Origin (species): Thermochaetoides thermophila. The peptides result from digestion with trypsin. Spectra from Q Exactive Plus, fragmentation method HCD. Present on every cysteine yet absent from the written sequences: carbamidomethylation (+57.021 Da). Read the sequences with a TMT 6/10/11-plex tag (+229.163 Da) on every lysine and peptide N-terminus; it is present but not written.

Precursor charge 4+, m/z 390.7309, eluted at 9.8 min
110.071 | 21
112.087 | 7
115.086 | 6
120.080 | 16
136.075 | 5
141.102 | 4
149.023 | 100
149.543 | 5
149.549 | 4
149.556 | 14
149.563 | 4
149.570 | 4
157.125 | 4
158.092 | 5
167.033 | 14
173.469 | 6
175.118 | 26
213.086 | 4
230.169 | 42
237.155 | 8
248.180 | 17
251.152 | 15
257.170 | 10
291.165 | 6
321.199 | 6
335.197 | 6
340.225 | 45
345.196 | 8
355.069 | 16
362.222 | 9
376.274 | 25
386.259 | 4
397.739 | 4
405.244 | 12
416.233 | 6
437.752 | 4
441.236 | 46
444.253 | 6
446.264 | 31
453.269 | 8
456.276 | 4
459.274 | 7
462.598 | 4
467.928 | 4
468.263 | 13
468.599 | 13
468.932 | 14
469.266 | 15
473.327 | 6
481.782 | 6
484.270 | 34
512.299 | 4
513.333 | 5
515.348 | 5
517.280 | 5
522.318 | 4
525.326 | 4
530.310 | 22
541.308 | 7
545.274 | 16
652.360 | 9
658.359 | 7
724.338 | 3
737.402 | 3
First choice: DRPAPDFKR (near certain, 99%)
Elemental formula: C64[13C]8H116N18[15N]2O18 | Theoretical neutral mass: 1558.8986 Da | Explained intensity: 43% | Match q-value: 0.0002 | Protein match: Uncharacterized protein (CTHT_0034830, G0S6G4) | Protein positions: 69-77 | Species: Chaetomium thermophilum | Measured neutral mass: 1558.894 Da | Stretches of unproven order: F7-K8
Peaks accounted for: 175.118 (y1 +R) | 340.225 (y3 2+ +FK) | 397.739 (y4 2+ +D) | 446.264 (y5 2+ +P) | 481.782 (y6 2+ +A) | 530.310 (y7 2+ +P) | 345.196 (b1 +D) | 251.152 (b2 2+ +R) | 335.197 (b4 2+ +PA) | 441.236 (b6 2+ +PD) | 462.598 (b8 3+ +FK) | 158.092 (y1-NH3) | 515.348 (y2-NH3) | 437.752 (y5-NH3 2+) | 484.270 (b2-NH3) | 291.165 (b3-NH3 2+) | 652.360 (b4-NH3) | 112.087 (R-NH3 immonium) | 120.080 (F immonium) | 230.169 (cleaved tag)